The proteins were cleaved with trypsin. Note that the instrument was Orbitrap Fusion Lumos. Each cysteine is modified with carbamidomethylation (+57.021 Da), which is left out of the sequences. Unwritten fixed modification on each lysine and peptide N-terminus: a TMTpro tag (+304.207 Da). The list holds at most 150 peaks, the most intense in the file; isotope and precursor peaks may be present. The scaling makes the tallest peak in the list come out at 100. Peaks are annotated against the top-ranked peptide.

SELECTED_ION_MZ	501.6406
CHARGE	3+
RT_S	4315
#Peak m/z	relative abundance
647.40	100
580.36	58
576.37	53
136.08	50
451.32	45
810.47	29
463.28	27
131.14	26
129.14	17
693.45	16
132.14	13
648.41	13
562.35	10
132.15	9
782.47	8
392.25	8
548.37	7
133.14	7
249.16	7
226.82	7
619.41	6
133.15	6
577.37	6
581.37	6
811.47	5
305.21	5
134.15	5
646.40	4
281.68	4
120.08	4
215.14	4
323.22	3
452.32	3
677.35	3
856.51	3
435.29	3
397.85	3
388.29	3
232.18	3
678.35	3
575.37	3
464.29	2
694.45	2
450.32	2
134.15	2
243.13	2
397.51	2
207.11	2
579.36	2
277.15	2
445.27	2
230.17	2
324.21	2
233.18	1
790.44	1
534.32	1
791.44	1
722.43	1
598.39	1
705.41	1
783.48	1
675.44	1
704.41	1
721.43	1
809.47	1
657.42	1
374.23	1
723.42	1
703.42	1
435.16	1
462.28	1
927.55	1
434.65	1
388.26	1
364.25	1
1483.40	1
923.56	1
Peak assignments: 451.32 is y1 +K, 580.36 is y2 +E, 693.45 is y3 +L, 856.51 is y4 +Y, 927.55 is y5 +A, 392.25 is b1 +S, 463.28 is b2 +A, 576.37 is b3 +L, 647.40 is b4 +A, 810.47 is b5 +Y, 923.56 is b6 +L, 562.35 is y2-H2O, 281.68 is y2-H2O²⁺, 675.44 is y3-H2O, 445.27 is b2-H2O, 364.25 is a1, 435.29 is a2, 548.37 is a3, 619.41 is a4, 782.47 is a5, 215.14 is LE-CO internal, 243.13 is LE internal, 249.16 is YL-CO internal, 277.15 is YL internal, 136.08 is imm(Y), 305.21 is intact tag, 129.14 is tag reporter, 131.14 is tag reporter, 132.14 is tag reporter, 132.15 is tag reporter, 133.14 is tag reporter, 133.15 is tag reporter, 134.15 is tag reporter, 134.15 is tag reporter, 452.32 is y1 13C, 464.29 is b2 13C, 577.37 is b3 13C, 581.37 is y2 13C, 648.41 is b4 13C, 694.45 is y3 13C, 783.48 is a5 13C, 811.47 is b5 13C
Best hit: SALAYLEK
Confidence in the match: high, 99%
PTMs: only the fixed ones
Molecular formula: C57[13C]14H117N11[15N]4O19
Mass error: -0.1 ppm
Matched intensity: 90%
Backbone bonds with an ion: 7 of 7
Precursor neutral mass: 1501.900 Da
Order taken from the database: none